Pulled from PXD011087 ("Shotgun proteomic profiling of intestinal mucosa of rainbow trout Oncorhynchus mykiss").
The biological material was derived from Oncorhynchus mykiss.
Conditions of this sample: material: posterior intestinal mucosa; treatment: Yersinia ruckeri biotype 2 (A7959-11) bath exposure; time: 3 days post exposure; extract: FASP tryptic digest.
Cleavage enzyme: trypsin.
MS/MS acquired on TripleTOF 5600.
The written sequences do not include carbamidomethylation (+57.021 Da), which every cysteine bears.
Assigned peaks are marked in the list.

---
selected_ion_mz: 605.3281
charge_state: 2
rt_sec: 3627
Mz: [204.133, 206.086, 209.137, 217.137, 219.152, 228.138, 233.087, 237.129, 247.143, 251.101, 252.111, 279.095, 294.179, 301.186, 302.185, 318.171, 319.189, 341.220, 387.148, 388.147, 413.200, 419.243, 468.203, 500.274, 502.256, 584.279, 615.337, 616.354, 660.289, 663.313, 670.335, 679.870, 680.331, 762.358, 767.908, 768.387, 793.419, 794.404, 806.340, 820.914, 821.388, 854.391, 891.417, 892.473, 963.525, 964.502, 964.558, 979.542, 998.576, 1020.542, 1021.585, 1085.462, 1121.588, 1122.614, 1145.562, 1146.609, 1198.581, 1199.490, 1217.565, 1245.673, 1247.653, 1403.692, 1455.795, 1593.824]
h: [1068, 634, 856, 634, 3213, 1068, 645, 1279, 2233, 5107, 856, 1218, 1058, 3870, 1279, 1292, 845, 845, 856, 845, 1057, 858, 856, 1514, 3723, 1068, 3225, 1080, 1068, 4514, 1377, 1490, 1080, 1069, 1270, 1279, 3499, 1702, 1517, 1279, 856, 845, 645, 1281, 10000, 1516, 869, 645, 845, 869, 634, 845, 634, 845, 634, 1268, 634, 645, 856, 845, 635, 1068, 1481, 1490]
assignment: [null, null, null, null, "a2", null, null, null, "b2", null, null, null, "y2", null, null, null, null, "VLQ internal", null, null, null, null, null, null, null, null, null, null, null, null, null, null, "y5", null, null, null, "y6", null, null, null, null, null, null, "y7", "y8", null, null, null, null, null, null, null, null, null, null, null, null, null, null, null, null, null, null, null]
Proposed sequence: FVAVLQEEFK
Reliability: 99%
Other candidates: n/a
Modified residues: none; Chemical formula: C58H88N12O16; Calculated mass: 1208.6441 Da; Explained intensity: 24%; Bonds covered: 5 of 9; Precursor neutral mass: 1208.642 Da; Residues whose order the peaks leave open: F1-V2, Q6-E8, F9-K10